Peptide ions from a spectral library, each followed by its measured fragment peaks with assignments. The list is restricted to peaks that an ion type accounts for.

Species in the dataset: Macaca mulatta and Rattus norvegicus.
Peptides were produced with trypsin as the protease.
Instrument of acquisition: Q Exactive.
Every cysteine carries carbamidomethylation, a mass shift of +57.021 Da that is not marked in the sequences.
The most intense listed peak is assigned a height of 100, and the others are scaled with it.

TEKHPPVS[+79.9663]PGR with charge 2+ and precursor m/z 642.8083
• [110.071,13] = immonium H
• [175.119,9] = y1
• [235.118,5] = internal HP
• [329.192,31] = y3
• [346.197,7] = y7-98^2+
• [359.192,7] = b3
• [395.185,5] = y7^2+
• [414.727,7] = y8-98^2+
• [463.714,7] = y8^2+
• [468.257,5] = a4
• [478.240,66] = b4-18
• [496.250,12] = b4
• [593.303,6] = b5
• [593.821,39] = precursor-98^2+
• [691.387,100] = y7-98
• [789.362,37] = y7
• [828.442,7] = y8-98
• [858.443,10] = b8-98
Confidence: 99%

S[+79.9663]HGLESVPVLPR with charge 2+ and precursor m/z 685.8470
• [102.055,10] = immonium E
• [110.071,16] = immonium H
• [175.118,18] = y1
• [207.087,19] = b2-98
• [255.144,11] = y2-17
• [264.108,50] = b3-98
• [272.171,19] = y2
• [305.063,13] = b2
• [377.191,16] = b4-98
• [506.233,20] = b5-98
• [581.376,66] = y5
• [636.855,100] = precursor-98^2+
• [767.474,33] = y7
• [896.518,33] = y8
• [1009.601,38] = y9
• [1066.625,43] = y10
Confidence: 99%

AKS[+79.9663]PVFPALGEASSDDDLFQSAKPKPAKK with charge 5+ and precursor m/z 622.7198
• [258.106,20] = internal GEA
• [355.205,15] = b7-98^2+
• [443.296,39] = y4
• [447.265,12] = b9-98^2+
• [465.281,15] = b5-98
• [539.280,36] = internal PALGEA
• [541.836,15] = y10^2+
• [612.349,100] = b6-98
• [615.368,54] = y11^2+
• [668.441,48] = y6
• [709.408,15] = b7-98
• [710.318,34] = b6
• [729.429,35] = y13^2+
• [780.437,67] = b8-98
• [786.935,46] = y14^2+
• [844.449,49] = y15^2+
• [878.413,36] = b8
• [887.961,64] = y16^2+
• [931.481,37] = y17^2+
• [931.987,58] = y17^2+ M+1
• [954.607,16] = y9
• [955.610,17] = y9 M+1
• [966.997,37] = y18^2+
Confidence: 99%

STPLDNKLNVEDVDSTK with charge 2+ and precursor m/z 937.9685
• [129.102,59] = y1-18
• [130.085,11] = y1-17
• [147.112,23] = y1
• [161.091,12] = a2
• [183.148,29] = internal PL-28
• [189.086,11] = b2
• [211.142,29] = internal PL
• [243.143,10] = internal NK
• [248.158,25] = y2
• [268.127,27] = b3-18
• [326.169,62] = internal PLD
• [335.192,44] = y3
• [440.210,21] = internal PLDN
• [450.220,47] = y4
• [496.236,25] = b5-18
• [549.287,51] = y5
• [568.304,44] = internal PLDNK
• [664.303,37] = y6
• [793.349,43] = y7
• [835.414,28] = y15-17^2+
• [843.927,100] = y15^2+
• [869.460,20] = b8
• [892.417,27] = y8
• [929.455,12] = precursor-17^2+
• [1006.464,72] = y9
• [1119.549,83] = y10
• [1247.652,20] = y11
• [1361.679,22] = y12
• [1362.680,24] = y12 M+1
• [1476.707,27] = y13
Confidence: 99%

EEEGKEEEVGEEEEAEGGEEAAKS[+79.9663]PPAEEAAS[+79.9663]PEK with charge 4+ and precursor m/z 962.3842
• [316.113,36] = internal EEG
• [370.123,40] = b3-18
• [373.207,64] = y3
• [388.133,40] = b3
• [445.153,26] = b4
• [513.264,25] = y5-98
• [573.252,21] = b5
• [603.254,19] = y11^2+
• [682.279,27] = y6
• [684.280,28] = b6-18
• [702.294,34] = b6
• [813.322,32] = b7-18
• [831.327,22] = b7
• [930.404,23] = y18-98^2+
• [942.364,51] = b8-18
• [958.913,53] = y19-98^2+
• [960.376,47] = b8
• [1007.905,26] = y19^2+
• [1010.481,51] = y10-98
• [1023.427,39] = y20-98^2+
• [1041.435,87] = b9-18
• [1058.965,27] = y21-98^2+
• [1059.448,98] = b9
• [1098.451,38] = b10-18
• [1107.529,98] = y11-98
• [1108.468,89] = y10
• [1116.468,32] = b10
• [1205.505,100] = y11
• [1227.493,32] = b11-18
• [1245.510,41] = b11
• [1274.524,84] = y12-98
• [1374.546,29] = b12
Confidence: 99%